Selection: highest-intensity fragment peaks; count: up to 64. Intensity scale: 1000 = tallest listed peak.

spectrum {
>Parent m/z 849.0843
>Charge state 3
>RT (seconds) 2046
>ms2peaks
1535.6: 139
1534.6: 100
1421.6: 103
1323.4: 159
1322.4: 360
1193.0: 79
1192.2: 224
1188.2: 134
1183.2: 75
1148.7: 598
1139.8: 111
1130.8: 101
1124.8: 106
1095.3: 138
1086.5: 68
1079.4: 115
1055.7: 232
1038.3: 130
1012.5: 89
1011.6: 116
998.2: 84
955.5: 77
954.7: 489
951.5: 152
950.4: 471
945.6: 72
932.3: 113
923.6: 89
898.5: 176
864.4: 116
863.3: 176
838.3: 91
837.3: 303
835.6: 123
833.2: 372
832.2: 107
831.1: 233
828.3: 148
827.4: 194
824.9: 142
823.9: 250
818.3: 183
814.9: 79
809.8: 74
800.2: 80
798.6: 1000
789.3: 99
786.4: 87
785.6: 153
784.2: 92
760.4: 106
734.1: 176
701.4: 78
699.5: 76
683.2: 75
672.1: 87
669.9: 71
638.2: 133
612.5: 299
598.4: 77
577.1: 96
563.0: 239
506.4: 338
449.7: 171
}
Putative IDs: {"RITGSALQALLVDQESPQSDGESSG": "99%"}
Chemical formula: C104H173N31O43
Matched intensity: 66%
Cleavages seen: 15 of 24
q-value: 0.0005
Protein's organism: Mycobacterium tuberculosis
Stretches of unproven order: R1-L7, P17-Q18, G21-E22, S24-G25
Peak identities: b9++ 449.7, b10++ 506.4, b11++ 563.0, b12++ 612.5, y7 638.2, b13++ 669.9, b7 699.5, b14++ 734.1, b15++ 798.6, b8 827.4, b16-H2O++ 833.2, y9 863.3, y9 M+1 864.4, b9 898.5, y10-H2O 932.3, b18-H2O++ 945.6, y10 950.4, y10 M+1 951.5, b18++ 954.7, b19++ 998.2, b10 1011.6, b10 M+1 1012.5, b20++ 1055.7, y11 1079.4, b11 1124.8, b22-H2O++ 1139.8, b22++ 1148.7, b23-H2O++ 1183.2, b23++ 1192.2, y13 1322.4, y13 M+1 1323.4, y14 1421.6, y15 1534.6

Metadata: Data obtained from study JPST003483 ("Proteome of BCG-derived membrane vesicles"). The sample comes from Mycobacterium tuberculosis variant bovis BCG. The peptides come from proteins digested with trypsin. The instrument used was LTQ Orbitrap Velos Pro. Fragment masses are of low resolution, good to about 0.5 m/z.